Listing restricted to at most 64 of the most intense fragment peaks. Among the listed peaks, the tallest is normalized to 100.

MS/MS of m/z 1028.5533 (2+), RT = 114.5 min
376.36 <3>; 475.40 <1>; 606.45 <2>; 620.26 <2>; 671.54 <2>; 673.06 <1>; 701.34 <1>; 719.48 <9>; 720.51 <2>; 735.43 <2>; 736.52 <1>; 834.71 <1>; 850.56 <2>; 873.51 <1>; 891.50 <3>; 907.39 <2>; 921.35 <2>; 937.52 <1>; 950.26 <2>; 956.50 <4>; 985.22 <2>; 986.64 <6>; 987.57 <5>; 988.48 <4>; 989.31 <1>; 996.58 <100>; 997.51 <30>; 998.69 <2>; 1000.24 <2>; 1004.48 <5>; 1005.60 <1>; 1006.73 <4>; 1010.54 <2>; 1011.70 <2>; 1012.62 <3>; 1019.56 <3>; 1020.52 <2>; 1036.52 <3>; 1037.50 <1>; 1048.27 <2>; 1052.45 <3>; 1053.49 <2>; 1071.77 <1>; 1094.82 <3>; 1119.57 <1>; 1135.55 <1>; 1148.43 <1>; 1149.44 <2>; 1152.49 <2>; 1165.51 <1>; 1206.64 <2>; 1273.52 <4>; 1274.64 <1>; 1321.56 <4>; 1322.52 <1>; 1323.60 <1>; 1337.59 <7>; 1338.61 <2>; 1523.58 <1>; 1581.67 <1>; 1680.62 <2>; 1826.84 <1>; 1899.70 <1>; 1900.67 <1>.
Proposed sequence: [+229.1629]-TAM[+15.9949]SVMADLGDLMVK[+229.1629]
Certainty: 75%
Alternative assignments: [+229.1629]-TAMSVMADLGDLM[+15.9949]VK[+229.1629] (20%)
Positional isomers that this scan does not fully resolve.
Organism: Mus musculus | Precursor neutral mass: 2055.092 Da
Matched peaks (best match):
- 376.36: y1
- 719.48: y4
- 891.50: y6
- 1004.48: y7
- 1321.56: y10
- 735.43: b5
- 1052.45: b8
- 1337.59: b11
- 1680.62: b14
- 986.64: y7-H2O
- 1019.56: parent-H2O^2
- 720.51: y4 isotope
- 1005.60: y7 isotope
- 1053.49: b8 isotope
- 1322.52: y10 isotope
- 1338.61: b11 isotope

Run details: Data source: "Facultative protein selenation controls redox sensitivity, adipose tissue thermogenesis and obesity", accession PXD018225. The sample analysed here came from Mus musculus. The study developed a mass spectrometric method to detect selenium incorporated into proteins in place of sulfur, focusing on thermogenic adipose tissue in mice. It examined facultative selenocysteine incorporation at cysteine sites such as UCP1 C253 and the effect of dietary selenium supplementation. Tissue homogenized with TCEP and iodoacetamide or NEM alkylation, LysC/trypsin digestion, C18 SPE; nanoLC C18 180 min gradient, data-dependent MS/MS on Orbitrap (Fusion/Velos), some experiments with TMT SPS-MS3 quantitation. Proteins were cut into peptides with trypsin. Fragment spectra were generated by CID and measured on LTQ Orbitrap Velos. Fragment m/z values are accurate only to about 0.5.